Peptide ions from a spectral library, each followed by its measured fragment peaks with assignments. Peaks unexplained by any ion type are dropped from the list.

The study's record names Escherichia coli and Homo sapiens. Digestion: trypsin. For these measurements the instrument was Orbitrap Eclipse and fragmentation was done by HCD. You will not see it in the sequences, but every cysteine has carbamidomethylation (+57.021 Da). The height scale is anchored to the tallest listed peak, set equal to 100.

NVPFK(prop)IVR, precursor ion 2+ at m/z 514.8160
86.096 38 immonium L/I
120.081 6 immonium F
175.119 22 y1
186.124 90 a2
214.119 14 b2
387.272 7 y3
408.261 69 y6++
429.250 10 internal-PFK(prop)
506.307 3 parent-NH3++
542.335 3 internal-PFK(prop)I
571.392 17 y4
718.460 20 y5
798.489 3 y6-NH3
815.513 100 y6
P(correct): 90%